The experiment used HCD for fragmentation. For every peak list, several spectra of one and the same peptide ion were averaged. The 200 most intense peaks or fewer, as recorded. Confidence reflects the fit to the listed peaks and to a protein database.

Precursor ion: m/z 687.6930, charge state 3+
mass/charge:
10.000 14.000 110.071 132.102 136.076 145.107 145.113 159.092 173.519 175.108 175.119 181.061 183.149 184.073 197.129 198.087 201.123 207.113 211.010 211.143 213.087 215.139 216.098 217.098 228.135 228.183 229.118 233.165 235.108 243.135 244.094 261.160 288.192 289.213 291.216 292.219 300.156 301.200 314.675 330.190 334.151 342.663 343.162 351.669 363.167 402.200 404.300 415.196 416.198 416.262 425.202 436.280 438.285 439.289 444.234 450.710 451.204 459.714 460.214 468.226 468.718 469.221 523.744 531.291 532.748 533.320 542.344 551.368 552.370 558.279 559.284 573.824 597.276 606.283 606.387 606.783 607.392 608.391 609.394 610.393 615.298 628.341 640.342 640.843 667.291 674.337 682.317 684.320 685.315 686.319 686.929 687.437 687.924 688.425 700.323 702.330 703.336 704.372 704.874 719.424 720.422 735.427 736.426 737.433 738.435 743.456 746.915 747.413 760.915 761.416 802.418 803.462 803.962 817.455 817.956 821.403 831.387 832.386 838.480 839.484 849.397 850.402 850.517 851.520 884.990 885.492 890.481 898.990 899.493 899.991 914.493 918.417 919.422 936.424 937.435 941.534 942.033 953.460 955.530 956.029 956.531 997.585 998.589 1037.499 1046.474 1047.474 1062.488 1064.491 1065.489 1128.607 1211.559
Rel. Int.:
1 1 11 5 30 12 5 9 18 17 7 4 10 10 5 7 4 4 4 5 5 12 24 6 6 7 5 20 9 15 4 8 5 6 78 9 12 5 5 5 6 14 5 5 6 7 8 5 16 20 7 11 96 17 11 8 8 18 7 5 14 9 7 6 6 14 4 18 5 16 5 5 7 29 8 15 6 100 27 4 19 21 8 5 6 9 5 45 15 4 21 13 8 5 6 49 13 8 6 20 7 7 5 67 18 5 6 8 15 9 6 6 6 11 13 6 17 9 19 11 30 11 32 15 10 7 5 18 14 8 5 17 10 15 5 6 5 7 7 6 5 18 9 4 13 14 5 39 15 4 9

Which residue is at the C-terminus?
K, that is, lysine.

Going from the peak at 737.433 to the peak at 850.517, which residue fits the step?
Taking the difference yields 113.084, in agreement with leucine or isoleucine (L/I), residue mass 113.084.

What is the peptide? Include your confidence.
[iTRAQ4plex]-ANNNGSFSQFLEGLFK[iTRAQ4plex]
ID confidence: very high

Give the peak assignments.
291.22 → y1
438.29 → y2
551.37 → y3
608.39 → y4
737.43 → y5
850.52 → y6
997.59 → y7
330.19 → b2
444.23 → b3
558.28 → b4
615.30 → b5
702.33 → b6
849.40 → b7
936.42 → b8
1064.49 → b9
1211.56 → b10
719.42 → y5-H2O
684.32 → b6-H2O
831.39 → b7-H2O
918.42 → b8-H2O
1046.47 → b9-H2O
674.34 → a6
821.40 → a7
198.09 → internal SQ-H2O
207.11 → internal SF-CO
215.14 → internal LE-CO
216.10 → internal SQ
217.10 → internal SF-H2O
233.17 → internal FL-CO
235.11 → internal SF
243.14 → internal LE
261.16 → internal FL
300.16 → internal LEG
363.17 → internal FSQ
145.11 → intact tag
292.22 → y1 isotope
439.29 → y2 isotope
552.37 → y3 isotope
559.28 → b4 isotope
609.39 → y4 isotope
610.39 → y4 2nd isotope
685.32 → b6-H2O isotope
686.32 → b6-H2O 2nd isotope
703.34 → b6 isotope
720.42 → y5-H2O isotope
738.44 → y5 isotope
832.39 → b7-H2O isotope
850.40 → b7 isotope
851.52 → y6 isotope
919.42 → b8-H2O isotope
937.44 → b8 isotope
998.59 → y7 isotope
1047.47 → b9-H2O isotope
1065.49 → b9 isotope

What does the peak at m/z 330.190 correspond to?
That peak, m/z 330.190, is b2: the first 2 residues (AN), charge 1+.

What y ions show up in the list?
y1, y2, y3, y4, y5, y6 and y7.

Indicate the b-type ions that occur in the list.
b2, b3, b4, b5, b6, b7, b8, b9 and b10.